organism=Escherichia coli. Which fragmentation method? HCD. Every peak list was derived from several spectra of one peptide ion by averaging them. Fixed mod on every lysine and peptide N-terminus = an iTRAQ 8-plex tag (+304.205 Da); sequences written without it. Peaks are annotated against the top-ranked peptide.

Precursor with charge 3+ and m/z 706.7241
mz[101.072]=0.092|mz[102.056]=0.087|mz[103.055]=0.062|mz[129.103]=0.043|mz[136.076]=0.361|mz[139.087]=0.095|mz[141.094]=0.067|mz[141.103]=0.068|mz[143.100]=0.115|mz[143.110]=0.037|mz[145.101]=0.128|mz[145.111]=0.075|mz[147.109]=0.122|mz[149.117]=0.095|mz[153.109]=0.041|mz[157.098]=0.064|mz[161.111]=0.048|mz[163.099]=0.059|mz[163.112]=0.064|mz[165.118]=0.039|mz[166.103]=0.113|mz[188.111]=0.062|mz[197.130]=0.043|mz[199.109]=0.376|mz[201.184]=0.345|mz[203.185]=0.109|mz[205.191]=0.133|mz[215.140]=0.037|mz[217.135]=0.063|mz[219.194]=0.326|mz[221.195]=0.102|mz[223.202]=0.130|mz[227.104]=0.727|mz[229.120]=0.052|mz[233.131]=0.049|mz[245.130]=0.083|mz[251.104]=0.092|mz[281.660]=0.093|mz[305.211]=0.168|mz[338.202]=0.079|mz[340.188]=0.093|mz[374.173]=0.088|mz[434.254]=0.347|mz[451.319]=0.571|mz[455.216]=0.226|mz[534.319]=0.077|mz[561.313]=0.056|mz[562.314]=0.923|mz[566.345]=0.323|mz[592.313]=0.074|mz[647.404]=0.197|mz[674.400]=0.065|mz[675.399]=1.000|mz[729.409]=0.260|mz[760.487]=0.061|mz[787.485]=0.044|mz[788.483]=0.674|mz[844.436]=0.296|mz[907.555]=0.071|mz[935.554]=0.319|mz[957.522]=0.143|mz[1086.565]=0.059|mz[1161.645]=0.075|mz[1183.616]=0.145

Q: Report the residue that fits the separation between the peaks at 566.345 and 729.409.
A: Observed 163.064, residue mass 163.063, matched to tyrosine (Y).

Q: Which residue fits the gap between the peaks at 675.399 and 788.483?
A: Gap 113.084: leucine or isoleucine (L/I), residue mass 113.084.

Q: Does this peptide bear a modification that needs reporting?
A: Modifications to report: none.

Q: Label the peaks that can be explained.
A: 451.319: y1, 566.345: y2, 729.409: y3, 844.436: y4, 957.522: y5, 1086.565: y6, 1183.616: y7, 592.313: y7²⁺, 434.254: b1, 562.314: b2, 675.399: b3, 788.483: b4, 935.554: b5, 1161.645: b7, 534.319: a2, 647.404: a3, 760.487: a4, 907.555: a5, 199.109: internal-PE-CO, 217.135: internal-FP-CO, 227.104: internal-PE, 229.120: internal-ID, 245.130: internal-FP, 340.188: internal-PEI, 374.173: internal-FPE, 455.216: internal-PEID, 101.072: Q immonium, 102.056: E immonium, 136.076: Y immonium, 305.211: tag ion

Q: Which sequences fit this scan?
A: EQIIFPEIDYDK
ID confidence: 99%
Runners-up: none in contention

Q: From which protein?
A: Large ribosomal subunit protein uL5 (rplE, P62399), residues 134 to 145.

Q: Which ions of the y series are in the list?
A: y1, y2, y3, y4, y5, y6 and y7.